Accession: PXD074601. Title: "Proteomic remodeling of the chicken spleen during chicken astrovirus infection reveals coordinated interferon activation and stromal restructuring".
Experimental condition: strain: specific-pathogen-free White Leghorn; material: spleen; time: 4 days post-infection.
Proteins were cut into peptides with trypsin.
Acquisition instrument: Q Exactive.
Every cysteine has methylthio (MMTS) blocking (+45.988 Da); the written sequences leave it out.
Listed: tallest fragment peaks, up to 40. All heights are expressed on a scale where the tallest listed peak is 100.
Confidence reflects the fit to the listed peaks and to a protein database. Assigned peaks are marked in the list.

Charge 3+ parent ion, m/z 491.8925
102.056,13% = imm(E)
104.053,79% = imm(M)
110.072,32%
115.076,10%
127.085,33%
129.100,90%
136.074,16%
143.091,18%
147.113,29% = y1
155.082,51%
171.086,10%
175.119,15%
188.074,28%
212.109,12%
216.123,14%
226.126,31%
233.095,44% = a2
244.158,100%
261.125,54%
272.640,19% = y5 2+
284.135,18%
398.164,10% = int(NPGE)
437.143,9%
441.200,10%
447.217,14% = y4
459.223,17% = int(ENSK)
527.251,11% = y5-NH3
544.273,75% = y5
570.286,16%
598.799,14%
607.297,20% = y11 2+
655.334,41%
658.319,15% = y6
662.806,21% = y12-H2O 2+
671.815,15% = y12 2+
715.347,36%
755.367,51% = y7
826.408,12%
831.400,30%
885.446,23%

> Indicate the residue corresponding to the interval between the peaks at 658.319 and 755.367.
The gap equals 97.048 and corresponds to proline (P), which has a residue mass of 97.053.

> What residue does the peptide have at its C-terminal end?
It is lysine (K).

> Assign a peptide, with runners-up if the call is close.
#1 MENSKEPNPGENK, 0.99

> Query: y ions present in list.
y1, y4, y5, y6, y7, y11 and y12.

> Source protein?
Phosphodiesterase (A0A8V0ZHM1), residues 611 to 623; number of other genes with the same peptide: 5.

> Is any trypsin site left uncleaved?
Yes; the enzyme missed 1, after K5.

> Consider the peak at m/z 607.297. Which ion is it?
That peak, m/z 607.297, is y11 2+: the last 11 residues (NSKEPNPGENK), charge 2+.